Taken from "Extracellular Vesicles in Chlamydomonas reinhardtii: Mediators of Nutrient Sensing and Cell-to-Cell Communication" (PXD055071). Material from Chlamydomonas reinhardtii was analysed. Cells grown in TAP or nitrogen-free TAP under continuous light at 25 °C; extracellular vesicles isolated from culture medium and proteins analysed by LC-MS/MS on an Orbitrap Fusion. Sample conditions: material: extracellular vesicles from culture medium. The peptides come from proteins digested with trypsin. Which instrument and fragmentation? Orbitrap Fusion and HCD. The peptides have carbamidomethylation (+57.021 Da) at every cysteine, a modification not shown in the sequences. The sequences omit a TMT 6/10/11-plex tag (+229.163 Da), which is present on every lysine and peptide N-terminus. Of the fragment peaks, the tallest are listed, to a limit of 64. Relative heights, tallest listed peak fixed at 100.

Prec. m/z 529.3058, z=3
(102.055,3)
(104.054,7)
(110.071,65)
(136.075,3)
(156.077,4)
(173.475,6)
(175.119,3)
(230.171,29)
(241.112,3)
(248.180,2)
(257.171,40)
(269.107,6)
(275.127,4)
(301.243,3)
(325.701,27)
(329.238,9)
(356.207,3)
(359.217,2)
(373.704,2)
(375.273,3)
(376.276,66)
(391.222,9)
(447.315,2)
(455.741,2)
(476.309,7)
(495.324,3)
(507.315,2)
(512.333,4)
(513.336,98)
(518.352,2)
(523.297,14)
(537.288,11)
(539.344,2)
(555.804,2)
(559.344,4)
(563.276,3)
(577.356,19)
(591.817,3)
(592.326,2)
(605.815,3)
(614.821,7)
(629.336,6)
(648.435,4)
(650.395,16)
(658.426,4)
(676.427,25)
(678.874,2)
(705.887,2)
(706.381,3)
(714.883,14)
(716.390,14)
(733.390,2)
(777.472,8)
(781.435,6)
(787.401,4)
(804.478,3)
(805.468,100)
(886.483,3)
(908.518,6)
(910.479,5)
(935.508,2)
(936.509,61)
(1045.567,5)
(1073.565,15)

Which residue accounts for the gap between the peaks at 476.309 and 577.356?
They sit 101.047 apart, and that matches threonine (T) (residue mass 101.048).

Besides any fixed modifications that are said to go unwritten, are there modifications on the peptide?
Modifications to report: none.

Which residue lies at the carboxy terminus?
Lysine, written K.

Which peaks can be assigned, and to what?
376.276 y1 +K, 513.336 y2 +H, 257.171 y2(2+), 650.395 y3 +H, 325.701 y3(2+), 781.435 y4 +M, 391.222 y4(2+), 910.479 y5 +E, 455.741 y5(2+), 555.804 y7(2+) +TV, 629.336 y8(2+) +F, 329.238 b1 +V, 476.309 b2 +F, 577.356 b3 +T, 676.427 b4 +V, 805.468 b5 +E, 936.509 b6 +M, 1073.565 b7 +H, 537.288 b7(2+), 605.815 b8(2+) +H, 495.324 y2-H2O, 559.344 b3-H2O, 301.243 a1, 777.472 a5, 908.518 a6, 1045.567 a7, 523.297 parent-H2O(3+), 241.112 int MH-CO, 269.107 int MH, 275.127 int HH, 102.055 E immonium, 104.054 M immonium, 110.071 H immonium, 230.171 cleaved tag

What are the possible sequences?
VFTVEMHHK (confidence 0.90)

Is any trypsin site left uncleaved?
It has none.

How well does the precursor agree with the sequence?
That is an error of +6.5 ppm, since the calculated m/z is 529.3023.